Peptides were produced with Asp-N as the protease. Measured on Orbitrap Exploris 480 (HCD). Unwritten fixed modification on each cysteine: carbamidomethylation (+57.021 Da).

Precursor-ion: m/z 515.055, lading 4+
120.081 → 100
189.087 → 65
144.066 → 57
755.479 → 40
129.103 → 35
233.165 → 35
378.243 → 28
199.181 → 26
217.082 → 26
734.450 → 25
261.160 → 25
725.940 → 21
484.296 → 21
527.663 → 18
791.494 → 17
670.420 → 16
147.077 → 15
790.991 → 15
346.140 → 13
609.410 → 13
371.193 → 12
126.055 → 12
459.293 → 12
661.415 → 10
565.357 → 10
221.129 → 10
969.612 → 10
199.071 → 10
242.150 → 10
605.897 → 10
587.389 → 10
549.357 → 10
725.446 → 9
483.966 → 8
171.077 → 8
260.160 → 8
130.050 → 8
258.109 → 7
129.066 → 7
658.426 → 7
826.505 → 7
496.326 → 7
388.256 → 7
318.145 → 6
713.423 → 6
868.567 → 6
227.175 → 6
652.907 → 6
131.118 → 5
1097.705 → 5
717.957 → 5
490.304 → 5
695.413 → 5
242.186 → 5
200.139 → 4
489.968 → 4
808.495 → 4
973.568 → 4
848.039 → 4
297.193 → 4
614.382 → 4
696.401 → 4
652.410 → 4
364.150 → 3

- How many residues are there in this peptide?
  18 residues in total.

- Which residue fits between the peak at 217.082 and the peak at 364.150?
  Gap 147.068: phenylalanine (F), residue mass 147.068.

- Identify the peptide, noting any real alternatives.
  * DTFLIQEIKTLPAKAKIQ [0.99]

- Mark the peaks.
  y1: 147.077
y2: 260.160
y3: 388.256
y4: 459.293
y5: 587.389
y6: 658.426
y7: 755.479
y7^2+: 378.243
y8: 868.567
y9: 969.612
y10: 1097.705
y10^2+: 549.357
y11^2+: 605.897
y12^2+: 670.420
y13^2+: 734.450
y13^3+: 489.968
y14^2+: 790.991
y14^3+: 527.663
y15^3+: 565.357
y16^3+: 614.382
b2: 217.082
b3: 364.150
y1-H2O: 129.066
y1-NH3: 130.050
y2-H2O: 242.150
y12-H2O^2+: 661.415
y13-H2O^2+: 725.446
y13-NH3^2+: 725.940
b2-H2O: 199.071
b3-H2O: 346.140
a2: 189.087
int(LI-CO): 199.181
int(AK): 200.139
int(LI): 227.175
int(FL-CO): 233.165
int(IK): 242.186
int(QE): 258.109
int(FL): 261.160
int(PAK): 297.193
int(IQE): 371.193
int(PAKAK): 496.326
int(PAKAKI): 609.410
imm. F: 120.081
y13^3+ 13C: 490.304
y14^2+ 13C: 791.494

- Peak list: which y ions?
  y1, y2, y3, y4, y5, y6, y7, y8, y9, y10, y11, y12, y13, y14, y15 and y16.

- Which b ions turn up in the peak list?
  b2 and b3.

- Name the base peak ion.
  m/z 120.081 corresponds to imm. F, i.e. the immonium ion of phenylalanine.

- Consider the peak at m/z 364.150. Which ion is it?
  m/z 364.150 = b3; the first 3 residues (DTF), charge 1+.